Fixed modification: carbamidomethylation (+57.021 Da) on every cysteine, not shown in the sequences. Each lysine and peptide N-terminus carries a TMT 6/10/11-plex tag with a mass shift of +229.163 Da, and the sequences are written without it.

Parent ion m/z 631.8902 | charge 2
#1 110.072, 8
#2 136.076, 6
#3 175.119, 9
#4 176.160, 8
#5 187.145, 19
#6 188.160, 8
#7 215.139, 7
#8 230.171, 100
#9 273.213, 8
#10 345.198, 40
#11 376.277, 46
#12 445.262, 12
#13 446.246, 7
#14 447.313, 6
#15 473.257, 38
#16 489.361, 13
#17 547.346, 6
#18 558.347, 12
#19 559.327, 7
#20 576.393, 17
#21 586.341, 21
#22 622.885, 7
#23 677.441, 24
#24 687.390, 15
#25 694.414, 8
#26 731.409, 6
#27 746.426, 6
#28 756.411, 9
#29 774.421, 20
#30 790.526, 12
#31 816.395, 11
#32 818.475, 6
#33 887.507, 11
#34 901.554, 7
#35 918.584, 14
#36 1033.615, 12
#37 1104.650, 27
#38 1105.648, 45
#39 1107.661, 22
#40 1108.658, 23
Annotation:
internal IT-CO	187.145
internal IT	215.139
cleaved tag	230.171
b1	345.198
y1	376.277
a2	445.262
b2	473.257
y2	489.361
a3	558.347
y3	576.393
b3	586.341
p-H2O++	622.885
y4	677.441
b4	687.390
a5	746.426
b5-H2O	756.411
b5	774.421
y5	790.526
b6	887.507
y6-NH3	901.554
y6	918.584
Peptide candidates:
  DQITSLK 0.99
Chemical formula: C50[13C]8H101N11[15N]2O17; Error: +0.9 ppm; Explained intensity: 66%; Bonds covered: 6 of 6; Source protein: Import motor subunit, mitochondrial (SSC1, P0CS90); Residues: 590-596; Organism: Saccharomyces cerevisiae; Order not shown by the fragments: none

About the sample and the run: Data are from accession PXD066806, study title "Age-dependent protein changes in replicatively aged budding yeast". In terms of species, the sample is from Saccharomyces cerevisiae. The study asks which nuclear proteins change in abundance in the earliest stages of replicative aging in budding yeast. Nuclei from young daughter cells (about 0-2 generations) and moderately aged mother cells (about 6-7 generations) from mini-chemostat aging devices were compared by TMT proteomics, with 5 biological replicates per group multiplexed together. The sample: strain: BY4743 (diploid); material: isolated nuclei. Digestion was done with trypsin. Instrument | Q Exactive.